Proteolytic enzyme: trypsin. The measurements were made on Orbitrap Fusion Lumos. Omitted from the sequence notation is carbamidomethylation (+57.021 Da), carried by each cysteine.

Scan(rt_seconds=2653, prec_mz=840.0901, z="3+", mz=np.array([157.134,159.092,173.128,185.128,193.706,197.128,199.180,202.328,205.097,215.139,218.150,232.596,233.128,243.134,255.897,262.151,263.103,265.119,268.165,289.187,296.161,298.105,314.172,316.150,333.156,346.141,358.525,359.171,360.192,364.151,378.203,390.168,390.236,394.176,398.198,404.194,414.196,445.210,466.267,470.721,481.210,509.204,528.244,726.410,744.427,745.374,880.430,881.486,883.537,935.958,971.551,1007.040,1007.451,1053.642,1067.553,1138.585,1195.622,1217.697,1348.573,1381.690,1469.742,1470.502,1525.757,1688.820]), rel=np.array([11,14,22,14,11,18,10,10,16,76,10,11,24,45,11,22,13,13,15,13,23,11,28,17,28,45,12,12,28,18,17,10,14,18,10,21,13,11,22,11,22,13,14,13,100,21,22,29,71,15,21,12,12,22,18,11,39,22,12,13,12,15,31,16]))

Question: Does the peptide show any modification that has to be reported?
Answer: None to report.

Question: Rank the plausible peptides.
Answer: EIALGFQAYGSWGAWHPGSITAAK, very high

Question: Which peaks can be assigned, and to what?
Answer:
y8 744.427
a2 215.139
b2 243.134
y12 1195.622
y15 1525.757
y9 881.486
GFQ internal 333.156
b3 314.172
b3-H2O 296.161
y17(2+) 880.430
b5-H2O 466.267
GFQA internal 404.194
GF internal 205.097
y16 1688.820
IA internal 185.128
immonium W 159.092
y4 390.236
y3 289.187
y8-H2O 726.410
y13 1381.690
IA-CO internal 157.134
y2 218.150

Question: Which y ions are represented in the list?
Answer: y2, y3, y4, y8, y9, y12, y13, y15, y16 and y17.

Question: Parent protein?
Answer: PKD domain containing protein (Fjoh_1410, A5FK25), residues 315 to 338.

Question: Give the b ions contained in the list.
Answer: b2 and b3.